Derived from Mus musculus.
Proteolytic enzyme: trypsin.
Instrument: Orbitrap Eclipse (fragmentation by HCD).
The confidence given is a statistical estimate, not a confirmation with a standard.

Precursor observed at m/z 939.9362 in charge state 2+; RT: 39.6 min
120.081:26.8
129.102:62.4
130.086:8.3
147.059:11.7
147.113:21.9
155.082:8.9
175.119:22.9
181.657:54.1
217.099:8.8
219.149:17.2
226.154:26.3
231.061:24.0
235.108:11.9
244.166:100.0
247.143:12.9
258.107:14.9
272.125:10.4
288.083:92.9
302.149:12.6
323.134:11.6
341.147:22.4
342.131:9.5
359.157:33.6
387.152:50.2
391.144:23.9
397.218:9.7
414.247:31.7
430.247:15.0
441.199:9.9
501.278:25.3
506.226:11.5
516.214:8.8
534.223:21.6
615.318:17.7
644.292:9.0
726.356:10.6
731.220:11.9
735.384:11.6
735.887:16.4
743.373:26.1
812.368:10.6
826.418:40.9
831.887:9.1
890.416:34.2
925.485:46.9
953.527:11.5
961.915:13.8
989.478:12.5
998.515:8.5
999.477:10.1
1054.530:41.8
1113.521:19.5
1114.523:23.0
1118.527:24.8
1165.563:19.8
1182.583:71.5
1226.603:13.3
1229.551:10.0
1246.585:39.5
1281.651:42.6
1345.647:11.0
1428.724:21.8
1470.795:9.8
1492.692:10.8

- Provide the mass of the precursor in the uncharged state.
  1877.858 Da, calculated as (m/z − 1.00728) × 2.

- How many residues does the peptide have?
  It has 17 residues.

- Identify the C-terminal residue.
  R, that is, arginine.

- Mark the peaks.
  288.08 is b(3), 1182.58 is y(11)-CH4SO, 387.15 is b(4), 925.49 is y(9)-CH4SO, 1281.65 is y(12)-CH4SO, 1054.53 is y(10)-CH4SO, 826.42 is y(8)-CH4SO, 1246.59 is y(11), 890.42 is y(8), 359.16 is a(4), 414.25 is y(4), 120.08 is imm(F), 743.37 is y(7), 501.28 is y(5), 1118.53 is y(10), 231.06 is b(2), 175.12 is y(1), 1428.72 is y(13)-CH4SO, 534.22 is b(5), 615.32 is y(6), 989.48 is y(9), 506.23 is a(5), 1345.65 is y(12), 726.36 is y(7)-NH3, 272.13 is internal-DGV, 1229.55 is y(11)-NH3, 397.22 is y(4)-NH3, 516.21 is b(5)-H2O

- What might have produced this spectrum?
  * DDGVFVQEVM(ox)QNSPAAR (99%)

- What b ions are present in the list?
  b2, b3, b4 and b5.